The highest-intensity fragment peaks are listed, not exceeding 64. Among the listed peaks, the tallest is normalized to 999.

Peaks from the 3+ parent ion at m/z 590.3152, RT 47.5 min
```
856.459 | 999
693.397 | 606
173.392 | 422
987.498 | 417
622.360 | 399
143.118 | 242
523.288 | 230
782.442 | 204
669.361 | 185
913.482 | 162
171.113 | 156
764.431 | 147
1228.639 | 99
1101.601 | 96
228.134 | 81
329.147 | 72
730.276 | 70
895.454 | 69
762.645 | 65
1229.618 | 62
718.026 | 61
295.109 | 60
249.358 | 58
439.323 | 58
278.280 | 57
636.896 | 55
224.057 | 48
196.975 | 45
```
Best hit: GLGLAEGALMYAVNYVK
Certainty: 99%
Modified residues: none; Mass error: +0.5 ppm; Species: Ferrimicrobium acidiphilum; Observed mass: 1767.924 Da
Ions assigned:
ion	m/z
y7+	856.459
y6+	693.397
y8+	987.498
y5+	622.360
a2+	143.118
y4+	523.288
b9+	782.442
b8+	669.361
b10+	913.482
b2+	171.113
b9-H2O+	764.431
y11+	1228.639
b3+	228.134
int(AEGA)	329.147

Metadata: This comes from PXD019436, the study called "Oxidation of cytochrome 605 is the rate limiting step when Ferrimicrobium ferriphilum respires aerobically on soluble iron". The sample was obtained from Ferrimicrobium acidiphilum DSM 19497. Proteins were cut into peptides with trypsin. The spectra come from Orbitrap Fusion, and fragmentation was by HCD.